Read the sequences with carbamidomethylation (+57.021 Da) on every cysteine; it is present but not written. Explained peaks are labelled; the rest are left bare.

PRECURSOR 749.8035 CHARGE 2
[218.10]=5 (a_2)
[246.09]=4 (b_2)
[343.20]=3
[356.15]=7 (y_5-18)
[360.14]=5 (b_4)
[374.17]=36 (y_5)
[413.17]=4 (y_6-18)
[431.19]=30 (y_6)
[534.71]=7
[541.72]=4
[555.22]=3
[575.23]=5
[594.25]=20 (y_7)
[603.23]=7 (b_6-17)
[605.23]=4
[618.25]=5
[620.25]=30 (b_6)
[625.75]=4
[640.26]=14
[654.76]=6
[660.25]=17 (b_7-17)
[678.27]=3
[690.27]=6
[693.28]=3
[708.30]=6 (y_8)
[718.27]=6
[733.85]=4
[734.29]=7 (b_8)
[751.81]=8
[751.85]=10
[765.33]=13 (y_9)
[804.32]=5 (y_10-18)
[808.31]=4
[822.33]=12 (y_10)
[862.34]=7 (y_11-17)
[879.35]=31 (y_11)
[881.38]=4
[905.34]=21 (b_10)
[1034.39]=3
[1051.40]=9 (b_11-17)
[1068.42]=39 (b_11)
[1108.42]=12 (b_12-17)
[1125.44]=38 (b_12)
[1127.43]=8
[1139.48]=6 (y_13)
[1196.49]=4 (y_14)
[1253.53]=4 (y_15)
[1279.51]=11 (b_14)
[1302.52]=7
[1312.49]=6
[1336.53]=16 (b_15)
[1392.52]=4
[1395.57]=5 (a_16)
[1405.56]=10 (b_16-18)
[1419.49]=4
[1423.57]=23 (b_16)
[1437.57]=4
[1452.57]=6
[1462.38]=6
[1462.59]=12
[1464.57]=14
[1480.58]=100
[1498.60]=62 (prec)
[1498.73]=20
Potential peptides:
#1 NMGGPYGGGNYGPGGSG	99%
Modified residues: none | Elemental formula: C62H87N19O23S | Monoisotopic mass: 1497.5943 Da | Mass error: -1.2 ppm | Matched intensity: 63% | Cleavages seen: 13 of 16 | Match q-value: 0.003 | From protein: Heterogeneous nuclear ribonucleoproteins A2/B1 (Hnrnpa2b1, O88569) | Observed mass: 1497.592 Da | Termini: one end was not made by the enzyme

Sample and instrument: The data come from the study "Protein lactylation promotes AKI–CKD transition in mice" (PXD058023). The sample was taken from Mus musculus. Sample conditions: material: kidney. The protease used was trypsin. These spectra were measured on timsTOF Pro. Fragment m/z values are singly charged equivalents where a charge could be assigned, and as recorded otherwise.